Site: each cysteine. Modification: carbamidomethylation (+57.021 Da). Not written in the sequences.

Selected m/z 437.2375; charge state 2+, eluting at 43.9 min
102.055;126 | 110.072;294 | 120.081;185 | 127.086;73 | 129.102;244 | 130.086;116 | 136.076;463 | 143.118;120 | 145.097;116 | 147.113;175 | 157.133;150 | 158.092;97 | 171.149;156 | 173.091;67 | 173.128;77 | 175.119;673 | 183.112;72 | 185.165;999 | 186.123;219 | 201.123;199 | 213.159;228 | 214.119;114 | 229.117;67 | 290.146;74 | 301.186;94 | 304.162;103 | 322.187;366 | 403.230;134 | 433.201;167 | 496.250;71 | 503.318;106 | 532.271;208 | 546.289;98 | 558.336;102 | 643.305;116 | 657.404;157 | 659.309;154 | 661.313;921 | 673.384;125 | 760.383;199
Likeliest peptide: LVELDER [45%]; or IVEEAQGK [40%]
Measured neutral mass: 872.460 Da
Assignments (first sequence):
102.055: E immonium
158.092: y1-NH3
175.119: y1
185.165: a2
201.123: int(VE-CO)
213.159: b2
229.117: int(VE)
304.162: y2
532.271: y4
643.305: y5-H2O
661.313: y5
760.383: y6

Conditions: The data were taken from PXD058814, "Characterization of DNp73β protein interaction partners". The biological source of the sample is Homo sapiens. The study characterises the protein interaction partners of the p73 isoform DNp73beta. Saos-2 osteosarcoma cells were transduced with adenoviral vectors expressing DNp73beta, and co-immunoprecipitates were analysed by LC-MS/MS against control pull-downs, in two separate measurement batches. Co-IP eluted from Sepharose beads in SDS/DTT; reduction, alkylation, SP3 bead clean-up and overnight trypsin digestion; peptides separated on Ultimate 3000 nanoLC and analysed by data-dependent acquisition on Q Exactive instruments. Sample conditions: strain: Saos-2; material: cells; genotype: adenoviral overexpression of DNp73beta; extract: co-immunoprecipitate. Proteins were proteolysed with trypsin. Acquisition details: instrument Q Exactive HF, fragmentation HCD.